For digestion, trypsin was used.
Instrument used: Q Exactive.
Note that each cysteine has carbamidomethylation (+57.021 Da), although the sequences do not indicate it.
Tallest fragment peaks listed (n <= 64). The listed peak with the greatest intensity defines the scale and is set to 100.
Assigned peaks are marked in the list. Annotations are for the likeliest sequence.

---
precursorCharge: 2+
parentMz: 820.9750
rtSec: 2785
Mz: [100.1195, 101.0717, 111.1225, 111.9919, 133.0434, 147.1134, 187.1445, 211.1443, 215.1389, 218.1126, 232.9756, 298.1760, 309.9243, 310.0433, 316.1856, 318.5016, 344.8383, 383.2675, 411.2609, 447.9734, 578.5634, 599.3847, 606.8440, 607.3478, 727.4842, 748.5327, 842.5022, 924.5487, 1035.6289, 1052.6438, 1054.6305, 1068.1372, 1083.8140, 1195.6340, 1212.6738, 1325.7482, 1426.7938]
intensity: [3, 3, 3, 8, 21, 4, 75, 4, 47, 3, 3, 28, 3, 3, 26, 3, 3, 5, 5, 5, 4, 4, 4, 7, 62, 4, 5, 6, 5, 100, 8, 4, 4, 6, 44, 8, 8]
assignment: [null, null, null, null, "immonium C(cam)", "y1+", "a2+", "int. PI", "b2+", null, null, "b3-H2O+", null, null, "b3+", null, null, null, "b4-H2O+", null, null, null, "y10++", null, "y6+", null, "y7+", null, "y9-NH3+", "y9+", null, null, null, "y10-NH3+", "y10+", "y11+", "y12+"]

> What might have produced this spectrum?
TITLCPIDTRPIIK
How sure: near certain, 99%

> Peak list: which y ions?
y1, y6, y7, y9, y10, y11 and y12.

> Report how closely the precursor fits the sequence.
The theoretical m/z is 820.9738, which gives an error of +1.4 ppm.

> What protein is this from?
Peptidase, M24 (TPE_1651, S6A0D7, Treponema pedis), residues 535 to 548.

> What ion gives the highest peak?
m/z 1052.6438 is y9+: the last 9 residues (PIDTRPIIK), charge 1+.